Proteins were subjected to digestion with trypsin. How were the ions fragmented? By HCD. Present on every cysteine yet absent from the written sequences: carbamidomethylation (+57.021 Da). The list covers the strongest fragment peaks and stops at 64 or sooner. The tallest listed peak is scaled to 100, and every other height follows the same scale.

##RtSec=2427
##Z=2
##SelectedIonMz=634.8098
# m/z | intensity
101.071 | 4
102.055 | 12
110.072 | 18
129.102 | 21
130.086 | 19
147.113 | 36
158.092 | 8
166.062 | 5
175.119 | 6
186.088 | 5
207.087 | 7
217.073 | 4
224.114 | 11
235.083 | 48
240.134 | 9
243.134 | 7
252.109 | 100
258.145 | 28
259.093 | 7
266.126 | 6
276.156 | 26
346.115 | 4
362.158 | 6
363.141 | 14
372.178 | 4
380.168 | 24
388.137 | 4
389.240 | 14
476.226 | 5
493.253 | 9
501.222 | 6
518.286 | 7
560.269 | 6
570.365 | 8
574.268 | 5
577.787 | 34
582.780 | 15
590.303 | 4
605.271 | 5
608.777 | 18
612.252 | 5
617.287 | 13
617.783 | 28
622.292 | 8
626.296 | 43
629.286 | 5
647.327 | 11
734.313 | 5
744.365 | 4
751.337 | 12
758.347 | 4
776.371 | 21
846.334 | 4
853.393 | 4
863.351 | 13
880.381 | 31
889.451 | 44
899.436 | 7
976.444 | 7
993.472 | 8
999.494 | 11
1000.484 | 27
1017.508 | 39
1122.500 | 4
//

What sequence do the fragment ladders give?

Precursor m/z 634.8098, charge 2+, neutral mass 1267.605 Da.

y ions: C-terminus first, starting mass water plus a proton (19.018):
y1 147.113: +128.095 = K
y2 276.156: +129.043 = E
y3 389.240: +113.084 = L/I
y4 518.286: +129.046 = E
y5 647.327: +129.041 = E
y6 776.371: +129.044 = E
y7 889.451: +113.080 = L/I
y8 1017.508: +128.057 = Q
From: last y ion; to: whole peptide (MH+); difference: 251.10 = maybe H + N; order not shown

The b ladder begins at 1.007 (a proton) and is read from the N-terminus:
b2 252.109: +251.102 = maybe H + N; order not shown
b3 380.168: +128.059 = Q
b4 493.253: +113.085 = L/I
b5 622.292: +129.039 = E
b6 751.337: +129.045 = E
b7 880.381: +129.044 = E
b8 993.472: +113.091 = L/I
b9 1122.500: +129.028 = E
Last b -> MH+ - H2O (whole peptide): 128.10 = K

Together the steps give [gap 251.102]QLEEELEK, with each open stretch written as its mass. Mass does not tell L from I, so L stands for either.

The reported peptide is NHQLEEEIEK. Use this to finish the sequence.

Gap 251.102 -> NH (251.102)
Its calculated mass is 1267.604 Da, and the precursor gives 1267.605.

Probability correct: 99%
Annotation:
imm(Q) 101.071
imm(E) 102.055
imm(H) 110.072
y1-H2O 129.102
y1-NH3 130.086
y1 147.113
a2 224.114
b2-NH3 235.083
int. LE 243.134
b2 252.109
y2-H2O 258.145
int. EE 259.093
int. HQ 266.126
y2 276.156
b3-H2O 362.158
b3-NH3 363.141
int. LEE 372.178
b3 380.168
int. EEE 388.137
y3 389.240
b4-NH3 476.226
b4 493.253
int. LEEE 501.222
y4 518.286
y9++ 577.787
b5-NH3 605.271
b5 622.292
prec-NH3++ 626.296
y5 647.327
b6-NH3 734.313
b6 751.337
y6 776.371
b7-NH3 863.351
b7 880.381
y7 889.451
b8-NH3 976.444
b8 993.472
y8-H2O 999.494
y8-NH3 1000.484
y8 1017.508
b9 1122.500